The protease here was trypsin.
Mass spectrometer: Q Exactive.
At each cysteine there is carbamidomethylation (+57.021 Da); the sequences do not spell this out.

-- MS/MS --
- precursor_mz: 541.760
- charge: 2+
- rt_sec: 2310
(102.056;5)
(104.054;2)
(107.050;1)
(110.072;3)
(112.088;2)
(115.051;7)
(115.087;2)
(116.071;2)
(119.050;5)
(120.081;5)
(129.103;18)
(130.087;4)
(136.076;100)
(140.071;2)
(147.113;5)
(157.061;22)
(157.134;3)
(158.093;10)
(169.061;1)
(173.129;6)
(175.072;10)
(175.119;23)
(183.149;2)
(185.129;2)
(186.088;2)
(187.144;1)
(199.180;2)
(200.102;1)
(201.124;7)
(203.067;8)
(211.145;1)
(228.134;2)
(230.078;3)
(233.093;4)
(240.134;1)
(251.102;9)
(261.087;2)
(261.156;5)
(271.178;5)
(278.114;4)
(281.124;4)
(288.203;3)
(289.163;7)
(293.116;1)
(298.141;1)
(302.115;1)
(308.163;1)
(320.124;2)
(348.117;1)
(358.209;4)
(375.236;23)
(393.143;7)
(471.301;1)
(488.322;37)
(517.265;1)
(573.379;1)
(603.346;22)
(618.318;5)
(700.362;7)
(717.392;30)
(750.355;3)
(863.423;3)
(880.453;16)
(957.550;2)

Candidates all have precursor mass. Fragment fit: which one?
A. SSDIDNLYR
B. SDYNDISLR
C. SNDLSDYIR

Result: B, SDYNDISLR. The b and y ion matches total 2 for A, 8 for B and 2 for C.

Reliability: secure, 99%
Annotation:
112.088 → Imm-R-NH3
136.076 → Imm-Y
158.093 → y_1-NH3
173.129 → int. IS-CO
175.072 → a_2
175.119 → y_1
201.124 → int. IS
203.067 → b_2
230.078 → int. ND
271.178 → y_2-NH3
278.114 → int. YN
288.203 → y_2
348.117 → b_3-H2O
358.209 → y_3-NH3
375.236 → y_3
393.143 → int. DYN
488.322 → y_4
603.346 → y_5
700.362 → y_6-NH3
717.392 → y_6
863.423 → y_7-NH3
880.453 → y_7